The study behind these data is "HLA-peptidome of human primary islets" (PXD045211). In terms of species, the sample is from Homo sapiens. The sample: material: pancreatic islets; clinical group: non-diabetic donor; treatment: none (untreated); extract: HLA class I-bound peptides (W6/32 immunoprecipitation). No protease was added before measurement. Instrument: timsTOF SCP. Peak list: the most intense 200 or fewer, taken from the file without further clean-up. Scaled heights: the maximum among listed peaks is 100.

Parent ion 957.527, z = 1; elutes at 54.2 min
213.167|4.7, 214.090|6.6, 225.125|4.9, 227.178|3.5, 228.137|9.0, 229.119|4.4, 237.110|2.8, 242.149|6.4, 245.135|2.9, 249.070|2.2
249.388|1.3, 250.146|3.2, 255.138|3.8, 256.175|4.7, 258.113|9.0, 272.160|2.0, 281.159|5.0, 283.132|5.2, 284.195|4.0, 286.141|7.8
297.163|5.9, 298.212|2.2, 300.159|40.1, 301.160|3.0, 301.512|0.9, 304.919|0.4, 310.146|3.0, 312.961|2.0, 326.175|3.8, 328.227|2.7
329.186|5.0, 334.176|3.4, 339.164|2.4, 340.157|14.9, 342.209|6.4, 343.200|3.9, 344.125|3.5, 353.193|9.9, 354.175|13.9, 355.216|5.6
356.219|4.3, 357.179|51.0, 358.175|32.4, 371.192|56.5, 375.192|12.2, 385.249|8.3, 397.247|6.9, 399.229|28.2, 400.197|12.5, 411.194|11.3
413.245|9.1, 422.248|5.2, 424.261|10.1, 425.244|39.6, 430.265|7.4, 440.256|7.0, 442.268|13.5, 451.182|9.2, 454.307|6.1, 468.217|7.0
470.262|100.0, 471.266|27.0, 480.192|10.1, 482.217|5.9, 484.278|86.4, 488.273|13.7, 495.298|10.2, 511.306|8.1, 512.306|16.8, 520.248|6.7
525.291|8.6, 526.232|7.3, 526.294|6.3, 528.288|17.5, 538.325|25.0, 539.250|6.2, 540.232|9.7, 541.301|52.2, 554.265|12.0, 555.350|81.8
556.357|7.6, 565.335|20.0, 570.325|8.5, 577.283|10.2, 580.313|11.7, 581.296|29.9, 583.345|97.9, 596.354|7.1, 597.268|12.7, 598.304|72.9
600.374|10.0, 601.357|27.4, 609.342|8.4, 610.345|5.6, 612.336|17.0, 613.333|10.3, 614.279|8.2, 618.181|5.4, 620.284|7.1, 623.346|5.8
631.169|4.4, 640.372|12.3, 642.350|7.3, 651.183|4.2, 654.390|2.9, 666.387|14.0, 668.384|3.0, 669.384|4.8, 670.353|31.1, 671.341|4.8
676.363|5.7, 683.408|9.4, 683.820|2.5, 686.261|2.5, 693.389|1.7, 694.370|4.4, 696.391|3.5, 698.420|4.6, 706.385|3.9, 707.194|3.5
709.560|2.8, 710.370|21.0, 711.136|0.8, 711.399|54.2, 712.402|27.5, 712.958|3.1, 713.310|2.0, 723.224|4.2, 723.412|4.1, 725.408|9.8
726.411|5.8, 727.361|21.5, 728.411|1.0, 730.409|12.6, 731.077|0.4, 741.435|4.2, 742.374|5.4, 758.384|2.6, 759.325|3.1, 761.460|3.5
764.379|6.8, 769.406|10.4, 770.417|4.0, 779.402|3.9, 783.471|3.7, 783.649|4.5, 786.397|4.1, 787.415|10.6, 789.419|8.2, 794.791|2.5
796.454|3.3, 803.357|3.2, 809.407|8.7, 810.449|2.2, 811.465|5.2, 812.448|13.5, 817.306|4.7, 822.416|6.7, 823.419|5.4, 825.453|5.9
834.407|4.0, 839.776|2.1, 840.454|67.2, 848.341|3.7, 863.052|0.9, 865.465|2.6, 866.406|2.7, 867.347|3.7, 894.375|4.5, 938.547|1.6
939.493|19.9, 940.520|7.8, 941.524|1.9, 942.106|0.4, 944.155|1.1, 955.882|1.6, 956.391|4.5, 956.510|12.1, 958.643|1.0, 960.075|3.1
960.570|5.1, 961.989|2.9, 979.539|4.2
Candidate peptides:
1) AVGELLQEV, almost certain, 99%
PTMs: none; Elemental formula: C42H72N10O15; Explained intensity: 47%; Backbone bonds with an ion: 7 of 8; Organism: Homo sapiens; Order taken from the database: A1-V2
Assignments: 228.137 -> b3+, 229.119 -> y2-H2O+, 286.141 -> internal VGE, 300.159 -> internal GEL, 301.160 -> internal GEL isotope, 329.186 -> a4+, 339.164 -> b4-H2O+, 356.219 -> internal ELL, 357.179 -> b4+, 371.192 -> internal LQE, 375.192 -> y3+, 399.229 -> internal VGEL, 413.245 -> internal GELL, 442.268 -> a5+, 470.262 -> b5+, 471.266 -> b5+ isotope, 484.278 -> internal ELLQ, 488.273 -> y4+, 555.350 -> a6+, 556.357 -> a6+ isotope, 565.335 -> b6-H2O+, 583.345 -> b6+, 601.357 -> y5+, 683.408 -> a7+, 693.389 -> b7-H2O+, 694.370 -> b7-NH3+, 711.399 -> b7+, 712.402 -> b7+ isotope, 730.409 -> y6+, 769.406 -> y7-H2O+, 770.417 -> y7-H2O+ isotope, 787.415 -> y7+, 812.448 -> a8+, 822.416 -> b8-H2O+, 823.419 -> b8-H2O+ isotope, 840.454 -> b8+, 939.493 -> parent-H2O+, 940.520 -> parent-NH3+, 941.524 -> parent-NH3+ isotope